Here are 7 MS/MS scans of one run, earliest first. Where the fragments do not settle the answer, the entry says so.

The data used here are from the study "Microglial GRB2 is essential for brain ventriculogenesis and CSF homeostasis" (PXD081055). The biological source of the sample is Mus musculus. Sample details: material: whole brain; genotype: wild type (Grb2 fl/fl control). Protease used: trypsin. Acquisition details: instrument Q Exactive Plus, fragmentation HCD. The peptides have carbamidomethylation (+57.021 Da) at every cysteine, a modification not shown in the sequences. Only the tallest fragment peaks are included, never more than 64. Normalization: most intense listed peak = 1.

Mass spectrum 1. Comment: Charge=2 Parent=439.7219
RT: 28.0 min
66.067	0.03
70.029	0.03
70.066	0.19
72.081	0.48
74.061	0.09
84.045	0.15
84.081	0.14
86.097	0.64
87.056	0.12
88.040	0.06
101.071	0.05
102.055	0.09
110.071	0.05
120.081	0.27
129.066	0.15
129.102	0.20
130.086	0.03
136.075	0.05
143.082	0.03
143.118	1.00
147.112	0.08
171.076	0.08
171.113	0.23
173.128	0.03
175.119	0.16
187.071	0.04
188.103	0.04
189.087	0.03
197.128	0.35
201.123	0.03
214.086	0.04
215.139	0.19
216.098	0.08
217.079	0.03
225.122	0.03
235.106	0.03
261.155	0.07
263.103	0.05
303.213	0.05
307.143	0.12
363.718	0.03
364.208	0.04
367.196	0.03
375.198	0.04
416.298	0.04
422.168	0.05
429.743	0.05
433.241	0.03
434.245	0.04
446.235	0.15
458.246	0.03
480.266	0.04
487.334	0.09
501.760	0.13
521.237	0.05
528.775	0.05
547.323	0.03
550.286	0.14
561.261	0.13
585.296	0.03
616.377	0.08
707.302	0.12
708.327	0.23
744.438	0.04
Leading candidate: AVFDANNK
Posterior probability: 99%
Explained peaks: 147.11 [y1], 261.16 [y2], 375.20 [y3], 446.24 [y4], 561.26 [y5], 708.33 [y6], 171.11 [b2], 129.10 [y1-H2O], 130.09 [y1-NH3], 143.12 [a2], 72.08 [V immonium], 84.08 [K-NH3 immonium], 87.06 [N immonium], 88.04 [D immonium], 120.08 [F immonium]
Likely co-fragmented peptide: EINTNQEALKR/3 at m/z 439.24, with 175.12 [y1], 303.21 [y2], 416.30 [y3], 487.33 [y4], 616.38 [y5], 744.44 [y6]

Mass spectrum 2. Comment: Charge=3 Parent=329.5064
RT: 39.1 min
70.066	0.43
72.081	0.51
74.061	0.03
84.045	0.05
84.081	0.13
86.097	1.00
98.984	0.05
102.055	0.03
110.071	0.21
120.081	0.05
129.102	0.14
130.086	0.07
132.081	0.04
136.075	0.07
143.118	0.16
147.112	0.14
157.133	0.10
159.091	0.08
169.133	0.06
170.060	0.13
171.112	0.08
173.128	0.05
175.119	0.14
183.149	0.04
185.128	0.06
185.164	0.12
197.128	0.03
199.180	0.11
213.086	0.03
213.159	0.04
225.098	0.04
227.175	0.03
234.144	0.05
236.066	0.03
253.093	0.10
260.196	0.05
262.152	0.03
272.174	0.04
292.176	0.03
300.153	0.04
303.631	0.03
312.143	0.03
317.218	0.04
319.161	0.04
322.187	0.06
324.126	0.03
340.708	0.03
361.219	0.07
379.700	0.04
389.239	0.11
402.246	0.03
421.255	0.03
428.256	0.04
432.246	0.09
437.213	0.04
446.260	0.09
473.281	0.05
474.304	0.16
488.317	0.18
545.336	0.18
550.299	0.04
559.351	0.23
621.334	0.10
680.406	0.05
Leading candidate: LDHAEVFR
Posterior probability: 99%
Explained peaks: 175.12 [y1], 322.19 [y2], 421.26 [y3], 550.30 [y4], 621.33 [y5], 379.70 [y6(2+)], 437.21 [b4], 300.15 [internal AEV], 72.08 [V immonium], 84.05 [E-H2O immonium], 86.10 [L/I immonium], 102.06 [E immonium], 110.07 [H immonium], 120.08 [F immonium]

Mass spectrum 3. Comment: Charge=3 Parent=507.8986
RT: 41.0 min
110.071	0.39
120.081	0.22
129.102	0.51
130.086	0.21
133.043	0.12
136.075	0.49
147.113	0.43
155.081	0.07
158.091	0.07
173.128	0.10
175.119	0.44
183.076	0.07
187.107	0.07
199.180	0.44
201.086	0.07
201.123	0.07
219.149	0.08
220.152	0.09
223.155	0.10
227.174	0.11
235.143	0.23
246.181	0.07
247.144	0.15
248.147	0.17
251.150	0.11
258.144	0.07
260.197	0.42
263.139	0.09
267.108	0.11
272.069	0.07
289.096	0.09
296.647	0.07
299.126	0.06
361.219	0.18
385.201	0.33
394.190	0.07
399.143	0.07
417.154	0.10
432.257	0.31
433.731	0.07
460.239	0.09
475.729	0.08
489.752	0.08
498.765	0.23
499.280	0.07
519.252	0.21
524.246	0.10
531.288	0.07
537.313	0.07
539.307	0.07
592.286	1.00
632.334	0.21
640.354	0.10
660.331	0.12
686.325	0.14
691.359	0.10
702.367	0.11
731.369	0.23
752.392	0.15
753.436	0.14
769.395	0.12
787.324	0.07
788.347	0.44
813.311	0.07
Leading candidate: QCQPTDTVCASVR
Posterior probability: 99%
Explained peaks: 175.12 [y1], 361.22 [y3], 432.26 [y4], 592.29 [y5], 296.65 [y5(2+)], 691.36 [y6], 289.10 [b2], 417.15 [b3], 158.09 [y1-NH3], 272.07 [b2-NH3], 399.14 [b3-H2O], 813.31 [b7-H2O], 258.14 [internal ASV], 133.04 [C(cam) immonium]

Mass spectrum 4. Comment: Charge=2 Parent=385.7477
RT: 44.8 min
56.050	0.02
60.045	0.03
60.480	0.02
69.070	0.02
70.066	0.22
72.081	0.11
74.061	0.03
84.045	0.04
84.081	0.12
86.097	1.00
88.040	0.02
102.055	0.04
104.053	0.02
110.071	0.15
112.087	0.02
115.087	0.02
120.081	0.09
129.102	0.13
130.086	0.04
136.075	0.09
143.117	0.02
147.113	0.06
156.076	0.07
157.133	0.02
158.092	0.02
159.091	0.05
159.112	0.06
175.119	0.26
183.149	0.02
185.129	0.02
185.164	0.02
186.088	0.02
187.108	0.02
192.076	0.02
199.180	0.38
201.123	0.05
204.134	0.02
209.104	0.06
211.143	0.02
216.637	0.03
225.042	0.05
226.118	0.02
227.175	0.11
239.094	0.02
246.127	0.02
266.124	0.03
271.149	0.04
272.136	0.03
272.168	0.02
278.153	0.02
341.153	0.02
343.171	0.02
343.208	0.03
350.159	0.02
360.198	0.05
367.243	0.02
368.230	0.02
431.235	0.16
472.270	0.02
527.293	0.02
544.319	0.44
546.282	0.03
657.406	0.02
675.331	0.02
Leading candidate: LILAANR
Posterior probability: 98%
Explained peaks: 175.12 [y1], 360.20 [y3], 431.24 [y4], 544.32 [y5], 657.41 [y6], 227.18 [b2], 158.09 [y1-NH3], 271.15 [y2-H2O], 272.14 [y2-NH3], 343.17 [y3-NH3], 527.29 [y5-NH3], 199.18 [a2], 157.13 [internal LA-CO], 185.13 [internal LA], 186.09 [internal AN], 86.10 [L/I immonium], 112.09 [R-NH3 immonium]

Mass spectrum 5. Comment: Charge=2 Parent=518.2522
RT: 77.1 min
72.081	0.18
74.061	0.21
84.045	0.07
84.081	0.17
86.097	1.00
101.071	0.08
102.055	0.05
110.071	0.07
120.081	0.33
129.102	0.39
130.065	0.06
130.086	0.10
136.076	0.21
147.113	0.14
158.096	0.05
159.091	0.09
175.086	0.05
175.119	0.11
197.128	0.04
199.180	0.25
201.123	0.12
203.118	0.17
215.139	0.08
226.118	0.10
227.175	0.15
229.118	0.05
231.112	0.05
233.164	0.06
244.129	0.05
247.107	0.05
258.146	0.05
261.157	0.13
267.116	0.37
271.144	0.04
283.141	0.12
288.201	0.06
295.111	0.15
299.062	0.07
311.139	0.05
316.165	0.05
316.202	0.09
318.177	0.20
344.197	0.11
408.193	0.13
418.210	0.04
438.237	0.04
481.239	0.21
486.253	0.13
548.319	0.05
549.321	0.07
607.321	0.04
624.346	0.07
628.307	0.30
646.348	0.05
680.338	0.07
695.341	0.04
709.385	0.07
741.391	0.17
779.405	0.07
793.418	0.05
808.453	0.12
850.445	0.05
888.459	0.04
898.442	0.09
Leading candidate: M(+15.99)FIFYGNK
Posterior probability: 55%
Other possibilities: MYLFYGNK (40%)
More than one peptide fits the precursor and some of the fragments.
Explained peaks for the first candidate: 147.11 [y1], 261.16 [y2], 318.18 [y3], 481.24 [y4], 628.31 [y5], 741.39 [y6], 888.46 [y7], 295.11 [b2], 408.19 [b3], 129.10 [y1-H2O], 130.09 [y1-NH3], 244.13 [y2-NH3], 231.11 [b2-CH4SO], 344.20 [b3-CH4SO], 267.12 [a2], 486.25 [precursor-CH4SO(2+)], 283.14 [internal FY-CO], 311.14 [internal FY], 84.08 [K-NH3 immonium], 86.10 [L/I immonium], 120.08 [F immonium], 136.08 [Y immonium]

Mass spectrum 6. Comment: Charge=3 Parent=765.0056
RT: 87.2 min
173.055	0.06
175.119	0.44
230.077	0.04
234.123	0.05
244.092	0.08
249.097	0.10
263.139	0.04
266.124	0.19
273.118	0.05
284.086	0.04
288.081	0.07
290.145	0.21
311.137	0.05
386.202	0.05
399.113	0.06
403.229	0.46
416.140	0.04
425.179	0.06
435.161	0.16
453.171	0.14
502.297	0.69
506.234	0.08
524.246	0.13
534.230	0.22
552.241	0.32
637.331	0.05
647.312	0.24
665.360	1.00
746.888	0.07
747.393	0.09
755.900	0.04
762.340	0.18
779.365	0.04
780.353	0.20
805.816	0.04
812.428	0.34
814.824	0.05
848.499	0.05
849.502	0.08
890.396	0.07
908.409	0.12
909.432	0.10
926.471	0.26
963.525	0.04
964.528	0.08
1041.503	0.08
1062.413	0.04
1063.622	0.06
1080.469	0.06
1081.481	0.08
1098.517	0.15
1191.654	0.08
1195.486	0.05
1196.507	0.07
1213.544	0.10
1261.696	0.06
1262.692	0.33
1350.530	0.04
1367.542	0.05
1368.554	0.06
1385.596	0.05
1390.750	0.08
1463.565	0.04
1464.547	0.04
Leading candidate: EGEHVIDQGDDGDNFYVIDR
Posterior probability: 99%
Explained peaks: 175.12 [y1], 290.15 [y2], 403.23 [y3], 502.30 [y4], 665.36 [y5], 812.43 [y6], 926.47 [y7], 1041.50 [y8], 1098.52 [y9], 1213.54 [y10], 1385.60 [y12], 453.17 [b4], 552.24 [b5], 780.35 [b7], 908.41 [b8], 1195.49 [b11], 1367.54 [b13], 814.82 [b15(2+)], 273.12 [y2-NH3], 386.20 [y3-NH3], 435.16 [b4-H2O], 534.23 [b5-H2O], 647.31 [b6-H2O], 762.34 [b7-H2O], 890.40 [b8-H2O], 1463.57 [b14-H2O], 1464.55 [b14-NH3], 805.82 [b15-H2O(2+)], 425.18 [a4], 524.25 [a5], 173.06 [internal GD], 230.08 [internal DN], 244.09 [internal DQ], 263.14 [internal YV], 288.08 [internal GDD], 311.14 [internal FY], 416.14 [internal DQGD], 1368.55 [b13+i]

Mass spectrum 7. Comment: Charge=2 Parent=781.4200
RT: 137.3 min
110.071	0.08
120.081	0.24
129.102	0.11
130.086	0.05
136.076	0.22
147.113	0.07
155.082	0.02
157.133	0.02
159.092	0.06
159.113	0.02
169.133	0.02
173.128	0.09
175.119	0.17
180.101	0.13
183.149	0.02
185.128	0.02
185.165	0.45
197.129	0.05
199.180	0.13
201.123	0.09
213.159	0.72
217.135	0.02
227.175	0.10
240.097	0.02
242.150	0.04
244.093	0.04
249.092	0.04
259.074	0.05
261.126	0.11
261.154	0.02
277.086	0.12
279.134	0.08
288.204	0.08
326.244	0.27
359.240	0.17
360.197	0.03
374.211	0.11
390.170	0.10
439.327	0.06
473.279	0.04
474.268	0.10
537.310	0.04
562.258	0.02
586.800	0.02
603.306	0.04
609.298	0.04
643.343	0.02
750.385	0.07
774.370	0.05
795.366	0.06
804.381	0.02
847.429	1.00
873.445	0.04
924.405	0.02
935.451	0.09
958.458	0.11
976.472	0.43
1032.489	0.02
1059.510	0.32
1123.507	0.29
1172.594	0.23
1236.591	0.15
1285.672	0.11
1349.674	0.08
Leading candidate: LVILM(+15.99)EPFEDALR
Posterior probability: 99%
Explained peaks: 175.12 [y1], 288.20 [y2], 359.24 [y3], 474.27 [y4], 603.31 [y5], 847.43 [y7], 976.47 [y8], 1123.51 [y9], 562.26 [y9(2+)], 1236.59 [y10], 1349.67 [y11], 213.16 [b2], 326.24 [b3], 439.33 [b4], 958.46 [y8-H2O], 1059.51 [y9-CH4SO], 1172.59 [y10-CH4SO], 1285.67 [y11-CH4SO], 185.17 [a2], 157.13 [internal AL-CO], 185.13 [internal AL], 199.18 [internal IL-CO], 227.18 [internal IL], 249.09 [internal M(+15.99)E-CO], 259.07 [internal M(+15.99)E-H2O], 261.13 [internal LM(+15.99)], 277.09 [internal M(+15.99)E], 374.21 [internal ILM(+15.99)], 390.17 [internal LM(+15.99)E], 473.28 [internal VILM(+15.99)], 120.08 [F immonium]